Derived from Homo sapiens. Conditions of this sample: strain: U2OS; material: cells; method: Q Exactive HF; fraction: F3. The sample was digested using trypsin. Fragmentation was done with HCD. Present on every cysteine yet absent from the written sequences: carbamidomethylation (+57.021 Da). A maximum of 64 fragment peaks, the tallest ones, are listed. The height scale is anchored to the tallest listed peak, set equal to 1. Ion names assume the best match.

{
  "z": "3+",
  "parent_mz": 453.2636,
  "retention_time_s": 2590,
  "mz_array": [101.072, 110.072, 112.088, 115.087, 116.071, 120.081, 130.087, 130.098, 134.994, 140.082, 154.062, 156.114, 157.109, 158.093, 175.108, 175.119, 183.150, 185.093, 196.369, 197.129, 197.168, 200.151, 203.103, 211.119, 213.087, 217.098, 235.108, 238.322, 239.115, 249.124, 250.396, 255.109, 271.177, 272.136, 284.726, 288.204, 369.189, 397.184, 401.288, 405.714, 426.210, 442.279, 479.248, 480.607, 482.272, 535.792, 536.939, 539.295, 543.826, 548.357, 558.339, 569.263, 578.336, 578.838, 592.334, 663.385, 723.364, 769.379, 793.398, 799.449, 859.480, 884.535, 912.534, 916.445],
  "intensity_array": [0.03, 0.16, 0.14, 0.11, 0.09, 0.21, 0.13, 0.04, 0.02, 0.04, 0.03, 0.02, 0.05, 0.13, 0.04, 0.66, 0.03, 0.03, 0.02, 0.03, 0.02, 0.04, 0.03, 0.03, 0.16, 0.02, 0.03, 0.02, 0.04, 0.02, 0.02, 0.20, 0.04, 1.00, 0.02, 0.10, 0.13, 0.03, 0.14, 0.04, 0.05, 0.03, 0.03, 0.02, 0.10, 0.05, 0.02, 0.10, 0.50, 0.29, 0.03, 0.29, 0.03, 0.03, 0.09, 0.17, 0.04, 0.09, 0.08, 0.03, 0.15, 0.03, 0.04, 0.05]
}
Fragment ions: y1 = 175.119, y2 = 288.204, y3 = 401.288, y4 = 548.357, y5 = 663.385, y9(2+) = 543.826, b2 = 272.136, b3 = 369.189, b4 = 482.272, b5 = 539.295, b7(2+) = 405.714, b8(2+) = 479.248, b9(2+) = 535.792, b10(2+) = 592.334, y1-18 = 157.109, y1-17 = 158.093, y2-17 = 271.177, y7-17 = 859.480, b2-17 = 255.109, b7-17 = 793.398, internal DP-28 = 185.093, internal DP = 213.087, imm(R-17) = 112.088, imm(F) = 120.081
ID: RDPLGRDFLLR
Chance of being right: 99%
Next best: none close
Calculated mass: 1356.7626 Da | Precursor error: +4.7 ppm | Explained intensity: 70% | Precursor neutral mass: 1356.769 Da